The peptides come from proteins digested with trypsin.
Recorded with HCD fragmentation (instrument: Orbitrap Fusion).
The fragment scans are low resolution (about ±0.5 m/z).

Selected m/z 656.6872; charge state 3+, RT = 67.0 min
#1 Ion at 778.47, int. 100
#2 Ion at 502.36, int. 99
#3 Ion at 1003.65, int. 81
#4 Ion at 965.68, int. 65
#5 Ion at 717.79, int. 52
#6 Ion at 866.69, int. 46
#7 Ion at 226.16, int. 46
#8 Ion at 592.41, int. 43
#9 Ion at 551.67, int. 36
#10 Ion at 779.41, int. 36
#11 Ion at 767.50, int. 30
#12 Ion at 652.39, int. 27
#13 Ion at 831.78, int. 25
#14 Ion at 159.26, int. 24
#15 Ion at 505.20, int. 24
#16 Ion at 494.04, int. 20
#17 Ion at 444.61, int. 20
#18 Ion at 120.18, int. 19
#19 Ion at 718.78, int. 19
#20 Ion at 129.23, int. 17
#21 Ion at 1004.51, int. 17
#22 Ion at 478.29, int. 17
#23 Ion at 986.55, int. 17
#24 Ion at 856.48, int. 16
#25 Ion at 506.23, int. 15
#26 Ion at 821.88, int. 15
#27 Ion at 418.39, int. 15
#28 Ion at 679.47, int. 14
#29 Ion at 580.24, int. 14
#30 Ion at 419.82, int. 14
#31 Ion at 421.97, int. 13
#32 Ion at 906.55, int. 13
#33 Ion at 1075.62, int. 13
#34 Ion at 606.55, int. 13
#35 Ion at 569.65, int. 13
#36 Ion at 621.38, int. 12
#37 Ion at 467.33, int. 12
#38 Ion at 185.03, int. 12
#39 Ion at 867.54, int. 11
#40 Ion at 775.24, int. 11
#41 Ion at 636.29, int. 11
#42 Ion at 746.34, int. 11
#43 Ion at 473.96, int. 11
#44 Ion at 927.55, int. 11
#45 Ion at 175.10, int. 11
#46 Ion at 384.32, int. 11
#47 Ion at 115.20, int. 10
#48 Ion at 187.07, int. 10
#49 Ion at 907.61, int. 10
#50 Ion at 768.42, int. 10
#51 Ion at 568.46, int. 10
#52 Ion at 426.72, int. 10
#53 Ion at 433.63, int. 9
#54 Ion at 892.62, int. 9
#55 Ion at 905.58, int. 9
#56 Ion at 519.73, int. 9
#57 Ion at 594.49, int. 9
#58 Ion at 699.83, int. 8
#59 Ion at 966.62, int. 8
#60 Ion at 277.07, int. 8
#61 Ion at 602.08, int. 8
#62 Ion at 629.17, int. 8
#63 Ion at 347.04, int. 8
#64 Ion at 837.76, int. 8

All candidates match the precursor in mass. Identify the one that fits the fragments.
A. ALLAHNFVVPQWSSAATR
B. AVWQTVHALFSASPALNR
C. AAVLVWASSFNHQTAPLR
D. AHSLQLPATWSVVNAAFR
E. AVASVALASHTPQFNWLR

Choice A, ALLAHNFVVPQWSSAATR. Matched b and y ions: 18 for A, 3 for B, 2 for C, 1 for D and 4 for E.

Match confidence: secure
Peak identities: 120.18 is imm(F); 159.26 is imm(W); 175.10 is y1; 384.32 is b7^2; 418.39 is y4; 502.36 is y9^2; 505.20 is y5; 551.67 is y10^2; 592.41 is y6; 767.50 is b7; 768.42 is b7 M+1; 778.47 is y7; 779.41 is y7 M+1; 866.69 is b8; 867.54 is b8 M+1; 892.62 is y16^2; 906.55 is y8; 965.68 is b9; 966.62 is b9 M+1; 1003.65 is y9; 1004.51 is y9 M+1